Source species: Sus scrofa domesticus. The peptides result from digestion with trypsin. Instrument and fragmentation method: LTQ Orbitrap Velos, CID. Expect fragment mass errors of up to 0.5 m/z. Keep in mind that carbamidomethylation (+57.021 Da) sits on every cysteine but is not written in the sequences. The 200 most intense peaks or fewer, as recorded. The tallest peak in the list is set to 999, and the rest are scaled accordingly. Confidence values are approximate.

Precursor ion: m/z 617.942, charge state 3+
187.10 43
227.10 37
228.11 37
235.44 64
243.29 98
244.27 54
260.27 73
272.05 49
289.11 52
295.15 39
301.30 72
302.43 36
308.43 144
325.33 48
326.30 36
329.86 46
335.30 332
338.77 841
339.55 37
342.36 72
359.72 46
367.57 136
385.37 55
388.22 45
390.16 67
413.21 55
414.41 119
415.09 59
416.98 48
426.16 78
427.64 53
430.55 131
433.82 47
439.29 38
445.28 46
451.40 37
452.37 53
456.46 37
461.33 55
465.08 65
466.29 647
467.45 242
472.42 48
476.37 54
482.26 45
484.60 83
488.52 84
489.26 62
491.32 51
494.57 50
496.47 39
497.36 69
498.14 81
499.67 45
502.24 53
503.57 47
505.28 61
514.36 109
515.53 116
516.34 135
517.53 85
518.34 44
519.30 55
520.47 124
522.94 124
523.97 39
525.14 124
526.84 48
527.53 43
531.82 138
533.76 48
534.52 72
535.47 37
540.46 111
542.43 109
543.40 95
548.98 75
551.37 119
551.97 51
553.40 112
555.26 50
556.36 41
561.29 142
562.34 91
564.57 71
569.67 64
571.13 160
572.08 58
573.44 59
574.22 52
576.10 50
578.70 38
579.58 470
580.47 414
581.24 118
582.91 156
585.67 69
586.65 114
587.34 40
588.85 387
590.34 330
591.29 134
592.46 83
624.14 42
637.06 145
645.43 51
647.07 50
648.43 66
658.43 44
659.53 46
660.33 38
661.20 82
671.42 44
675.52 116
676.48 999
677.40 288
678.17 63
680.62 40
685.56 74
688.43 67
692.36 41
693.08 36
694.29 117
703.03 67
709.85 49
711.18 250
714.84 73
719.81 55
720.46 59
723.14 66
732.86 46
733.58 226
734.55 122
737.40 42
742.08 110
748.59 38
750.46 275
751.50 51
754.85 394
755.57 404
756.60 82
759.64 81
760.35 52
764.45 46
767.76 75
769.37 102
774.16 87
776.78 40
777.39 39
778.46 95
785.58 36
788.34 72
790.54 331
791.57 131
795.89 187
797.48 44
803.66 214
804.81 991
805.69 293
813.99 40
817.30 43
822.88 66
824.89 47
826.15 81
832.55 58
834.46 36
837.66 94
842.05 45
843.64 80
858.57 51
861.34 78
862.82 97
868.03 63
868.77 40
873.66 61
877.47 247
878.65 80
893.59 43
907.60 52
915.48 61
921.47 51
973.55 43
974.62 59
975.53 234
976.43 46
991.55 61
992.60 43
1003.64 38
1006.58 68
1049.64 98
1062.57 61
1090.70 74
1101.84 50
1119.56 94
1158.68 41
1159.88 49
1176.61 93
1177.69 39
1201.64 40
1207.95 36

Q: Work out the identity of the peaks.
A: 335.30 [y2]; 466.29 [y3]; 579.58 [y4]; 676.48 [y5]; 733.58 [y6]; 790.54 [y7]; 877.47 [y8]; 1049.64 [y10]; 414.41 [b4]; 515.53 [b5]; 675.52 [b6]; 803.66 [b7]; 975.53 [b9]; 488.52 [b9^2]; 1062.57 [b10]; 531.82 [b10^2]; 1119.56 [b11]; 1176.61 [b12]; 588.85 [b12^2]; 694.29 [b14^2]; 759.64 [b15^2]; 522.94 [b10-H2O^2]; 551.37 [b11-H2O^2]; 750.46 [b15-H2O^2]; 467.45 [y3 iso1]; 677.40 [y5 iso1]; 734.55 [y6 iso1]; 791.57 [y7 iso1]; 878.65 [y8 iso1]; 976.43 [b9 iso1]

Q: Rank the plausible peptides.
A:
1. GKIDTCQGDSGGPLMCR - 99%

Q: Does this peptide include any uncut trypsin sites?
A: 1, after K2.

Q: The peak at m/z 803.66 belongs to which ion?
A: Assignment for m/z 803.66: b7, i.e. the first 7 residues (GKIDTCQ), charge 1+.

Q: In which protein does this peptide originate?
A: Acrosin (ACR, P08001), residues 229 to 245; the same sequence is also encoded elsewhere (other genes: 10).

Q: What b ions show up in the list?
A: b4, b5, b6, b7, b9, b10, b11, b12, b14 and b15.